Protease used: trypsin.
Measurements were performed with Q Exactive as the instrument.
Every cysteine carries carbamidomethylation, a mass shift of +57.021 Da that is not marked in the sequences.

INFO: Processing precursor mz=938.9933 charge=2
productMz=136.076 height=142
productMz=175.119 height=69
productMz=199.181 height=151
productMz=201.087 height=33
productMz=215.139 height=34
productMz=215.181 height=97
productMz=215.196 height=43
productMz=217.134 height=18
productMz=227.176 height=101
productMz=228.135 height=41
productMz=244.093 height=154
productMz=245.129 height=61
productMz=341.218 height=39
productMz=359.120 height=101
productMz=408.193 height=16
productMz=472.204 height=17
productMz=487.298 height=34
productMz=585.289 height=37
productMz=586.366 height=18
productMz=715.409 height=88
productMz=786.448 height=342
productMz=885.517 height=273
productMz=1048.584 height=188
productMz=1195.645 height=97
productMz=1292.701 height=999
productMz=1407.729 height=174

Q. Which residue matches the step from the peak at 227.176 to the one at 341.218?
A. The separation is 114.042, consistent with asparagine (N) at residue mass 114.043.

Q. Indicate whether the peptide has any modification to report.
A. No, none.

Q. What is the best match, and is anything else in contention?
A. ILNEDPFYVAEVIQAR
Confidence in the match: confident
Other contenders: -

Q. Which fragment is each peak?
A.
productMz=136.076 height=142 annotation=immonium Y
productMz=175.119 height=69 annotation=y1
productMz=199.181 height=151 annotation=a2
productMz=201.087 height=33 annotation=int. AE
productMz=215.139 height=34 annotation=none
productMz=215.181 height=97 annotation=none
productMz=215.196 height=43 annotation=none
productMz=217.134 height=18 annotation=int. PF-CO
productMz=227.176 height=101 annotation=b2
productMz=228.135 height=41 annotation=int. LN
productMz=244.093 height=154 annotation=int. NE
productMz=245.129 height=61 annotation=int. PF
productMz=341.218 height=39 annotation=b3
productMz=359.120 height=101 annotation=int. NED
productMz=408.193 height=16 annotation=int. PFY
productMz=472.204 height=17 annotation=int. LNED
productMz=487.298 height=34 annotation=y4
productMz=585.289 height=37 annotation=b5
productMz=586.366 height=18 annotation=y5
productMz=715.409 height=88 annotation=y6
productMz=786.448 height=342 annotation=y7
productMz=885.517 height=273 annotation=y8
productMz=1048.584 height=188 annotation=y9
productMz=1195.645 height=97 annotation=y10
productMz=1292.701 height=999 annotation=y11
productMz=1407.729 height=174 annotation=y12

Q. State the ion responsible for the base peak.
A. Peak m/z 1292.701 -> y11: the last 11 residues (PFYVAEVIQAR), charge 1+.

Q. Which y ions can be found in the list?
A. y1, y4, y5, y6, y7, y8, y9, y10, y11 and y12.

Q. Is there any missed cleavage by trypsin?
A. None were missed.